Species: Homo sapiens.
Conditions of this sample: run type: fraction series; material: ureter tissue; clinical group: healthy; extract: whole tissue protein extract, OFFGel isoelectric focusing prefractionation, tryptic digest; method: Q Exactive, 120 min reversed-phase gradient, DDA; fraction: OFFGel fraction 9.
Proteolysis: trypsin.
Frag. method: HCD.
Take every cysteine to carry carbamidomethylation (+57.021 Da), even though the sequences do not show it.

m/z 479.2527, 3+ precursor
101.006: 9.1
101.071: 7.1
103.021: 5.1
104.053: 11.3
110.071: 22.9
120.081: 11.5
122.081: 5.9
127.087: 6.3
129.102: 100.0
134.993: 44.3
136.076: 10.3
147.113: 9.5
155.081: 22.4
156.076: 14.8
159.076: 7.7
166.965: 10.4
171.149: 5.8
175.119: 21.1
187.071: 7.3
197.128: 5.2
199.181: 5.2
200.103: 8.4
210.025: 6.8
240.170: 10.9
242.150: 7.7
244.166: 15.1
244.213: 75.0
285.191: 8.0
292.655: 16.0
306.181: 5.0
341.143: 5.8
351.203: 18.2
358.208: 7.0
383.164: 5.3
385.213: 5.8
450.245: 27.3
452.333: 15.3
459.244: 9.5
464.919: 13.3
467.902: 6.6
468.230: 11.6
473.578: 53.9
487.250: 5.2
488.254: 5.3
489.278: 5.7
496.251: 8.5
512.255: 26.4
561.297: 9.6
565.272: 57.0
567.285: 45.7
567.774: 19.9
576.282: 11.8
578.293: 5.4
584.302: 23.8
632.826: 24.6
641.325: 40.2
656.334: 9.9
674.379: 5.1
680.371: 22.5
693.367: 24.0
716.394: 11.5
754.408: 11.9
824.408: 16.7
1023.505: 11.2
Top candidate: [+43.0058]-KLQAQMKDFQR, probability 95%
Precursor mass error: -2.7 ppm; Bond coverage: 9 of 10; Order not fixed by the main ion series: A4-Q5
Interpreted peaks: imm Q = 101.071; imm M = 104.053; imm F = 120.081; y1 = 175.119; b2 = 285.191; y3 = 450.245; prec-NH3+++ = 473.578; y8++ = 512.255; y4 = 565.272; b9++ = 567.285; y9-NH3++ = 567.774; y9++ = 576.282; y10++ = 632.826; y5 = 693.367; y6 = 824.408; y8 = 1023.505